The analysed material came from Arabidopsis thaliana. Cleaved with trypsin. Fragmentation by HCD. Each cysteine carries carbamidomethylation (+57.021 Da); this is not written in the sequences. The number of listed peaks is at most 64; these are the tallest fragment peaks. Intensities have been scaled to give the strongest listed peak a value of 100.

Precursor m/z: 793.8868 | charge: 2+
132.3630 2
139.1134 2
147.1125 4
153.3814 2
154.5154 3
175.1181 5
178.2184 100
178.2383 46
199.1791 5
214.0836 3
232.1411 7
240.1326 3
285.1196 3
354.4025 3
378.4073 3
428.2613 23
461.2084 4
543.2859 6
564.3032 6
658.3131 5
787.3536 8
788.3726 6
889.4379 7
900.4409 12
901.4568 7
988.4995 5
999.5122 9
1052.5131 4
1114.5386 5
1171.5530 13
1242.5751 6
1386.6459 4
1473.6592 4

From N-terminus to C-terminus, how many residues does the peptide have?
16 amino acid residues.

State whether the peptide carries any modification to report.
No, nothing to report.

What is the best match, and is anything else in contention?
ISGSAGDVLEDDPVGR
Estimated confidence: 99%
Runners-up: n/a

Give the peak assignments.
428.2613  y4
1171.5530  y11
900.4409  y8
999.5122  y9
787.3536  y7
232.1411  y2
1242.5751  y12
543.2859  y5
1114.5386  y10
658.3131  y6
175.1181  y1
1473.6592  y15
1386.6459  y14
240.1326  b3-H2O

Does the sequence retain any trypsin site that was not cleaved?
No.